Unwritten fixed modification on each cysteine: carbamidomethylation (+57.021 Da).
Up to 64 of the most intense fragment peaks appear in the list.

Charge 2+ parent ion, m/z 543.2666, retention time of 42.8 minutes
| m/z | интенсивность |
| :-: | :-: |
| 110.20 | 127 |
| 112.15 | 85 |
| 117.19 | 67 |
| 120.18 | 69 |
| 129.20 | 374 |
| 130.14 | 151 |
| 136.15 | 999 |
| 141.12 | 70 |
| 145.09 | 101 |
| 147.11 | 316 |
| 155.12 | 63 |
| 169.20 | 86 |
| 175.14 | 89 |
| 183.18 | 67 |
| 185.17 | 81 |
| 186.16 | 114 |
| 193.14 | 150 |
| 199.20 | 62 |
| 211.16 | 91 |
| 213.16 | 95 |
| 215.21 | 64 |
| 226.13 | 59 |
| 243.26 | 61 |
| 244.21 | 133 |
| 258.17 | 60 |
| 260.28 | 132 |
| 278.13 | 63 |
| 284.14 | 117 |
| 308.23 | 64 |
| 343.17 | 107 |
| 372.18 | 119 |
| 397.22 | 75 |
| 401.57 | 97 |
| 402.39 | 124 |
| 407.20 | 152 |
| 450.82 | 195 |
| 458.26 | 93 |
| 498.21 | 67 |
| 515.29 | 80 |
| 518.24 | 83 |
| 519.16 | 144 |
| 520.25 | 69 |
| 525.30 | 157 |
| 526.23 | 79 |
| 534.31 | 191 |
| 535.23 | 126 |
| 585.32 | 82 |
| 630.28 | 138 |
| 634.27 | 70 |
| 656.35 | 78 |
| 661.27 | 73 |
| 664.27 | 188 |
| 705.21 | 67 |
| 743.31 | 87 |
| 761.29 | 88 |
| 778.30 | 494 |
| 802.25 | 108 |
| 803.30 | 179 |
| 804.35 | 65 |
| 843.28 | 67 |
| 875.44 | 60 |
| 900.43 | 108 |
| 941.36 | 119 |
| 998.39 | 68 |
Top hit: SGYNEQFLK (99%)
Chemical formula: C49H72N12O16
Precursor error: -0.3 ppm
Matched intensity: 37%
Bonds covered: 7 of 8
Peak labels: y1 (147.11), y3 (407.20), y4 (535.23), y5 (664.27), y6 (778.30), y7 (941.36), y8 (998.39), b2 (145.09), y4-NH3 (518.24), y6-NH3 (761.29), b6-H2O (661.27), prec-H2O^2+ (534.31), Imm-Y (136.15)

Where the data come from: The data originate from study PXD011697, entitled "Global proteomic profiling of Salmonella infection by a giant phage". Species sampled: Salmonella phage SPN3US. Recorded for this sample: material: cells; medium: M9CA medium with glucose. Peptides were produced with trypsin as the protease. The spectra were recorded on Orbitrap Fusion Lumos. The fragment scans are low resolution (about ±0.5 m/z).